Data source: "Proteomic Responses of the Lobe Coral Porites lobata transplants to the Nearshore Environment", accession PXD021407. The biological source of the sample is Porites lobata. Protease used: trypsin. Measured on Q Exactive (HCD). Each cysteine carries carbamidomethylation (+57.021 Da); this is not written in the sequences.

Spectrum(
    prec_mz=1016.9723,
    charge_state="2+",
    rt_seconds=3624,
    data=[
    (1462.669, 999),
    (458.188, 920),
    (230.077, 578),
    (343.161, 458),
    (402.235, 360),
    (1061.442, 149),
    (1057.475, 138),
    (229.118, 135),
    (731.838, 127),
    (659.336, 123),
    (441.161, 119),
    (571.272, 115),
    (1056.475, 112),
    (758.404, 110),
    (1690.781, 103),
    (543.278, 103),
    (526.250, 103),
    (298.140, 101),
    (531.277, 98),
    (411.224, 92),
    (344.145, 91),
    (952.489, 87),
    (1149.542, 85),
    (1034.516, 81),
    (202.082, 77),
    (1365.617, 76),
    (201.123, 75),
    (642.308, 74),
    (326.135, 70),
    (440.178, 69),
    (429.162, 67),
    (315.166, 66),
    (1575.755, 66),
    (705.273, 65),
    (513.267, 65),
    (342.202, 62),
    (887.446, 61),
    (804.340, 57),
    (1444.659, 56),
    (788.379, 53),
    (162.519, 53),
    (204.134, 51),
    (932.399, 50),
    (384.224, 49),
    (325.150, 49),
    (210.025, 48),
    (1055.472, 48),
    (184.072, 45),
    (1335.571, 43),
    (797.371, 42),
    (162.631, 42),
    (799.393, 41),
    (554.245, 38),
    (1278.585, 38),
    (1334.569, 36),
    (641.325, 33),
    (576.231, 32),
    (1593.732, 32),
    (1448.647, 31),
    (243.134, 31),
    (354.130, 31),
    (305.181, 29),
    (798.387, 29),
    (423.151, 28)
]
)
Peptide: NDIDLPSEDFEVQEPTGK
Match confidence: very high
Modifications: none | Calculated monoisotopic mass: 2031.9273 Da | Precursor error: +1.4 ppm | Explained intensity: 80% | Cleavages seen: 15 of 17 | Source protein: Uncharacterized protein (PLOB_00012786, A0ABN8R1K1) | Position in protein: 566-583 | Taxon: Porites lobata | Precursor neutral mass: 2031.930 Da
Ions assigned: 204.134 [y2], 305.181 [y3], 402.235 [y4], 531.277 [y5], 659.336 [y6], 758.404 [y7], 887.446 [y8], 1034.516 [y9], 1149.542 [y10], 1278.585 [y11], 1365.617 [y12], 1462.669 [y13], 731.838 [y13^2], 1575.755 [y14], 788.379 [y14^2], 1690.781 [y15], 230.077 [b2], 343.161 [b3], 458.188 [b4], 571.272 [b5], 384.224 [y4-H2O], 513.267 [y5-H2O], 641.325 [y6-H2O], 642.308 [y6-NH3], 1444.659 [y13-H2O], 325.150 [b3-H2O], 326.135 [b3-NH3], 440.178 [b4-H2O], 441.161 [b4-NH3], 554.245 [b5-NH3], 202.082 [a2], 315.166 [a3], 543.278 [a5], 201.123 [int. DI-CO], 229.118 [int. DI], 342.202 [int. IDL], 344.145 [int. DID], 429.162 [int. PSED], 576.231 [int. PSEDF], 705.273 [int. PSEDFE]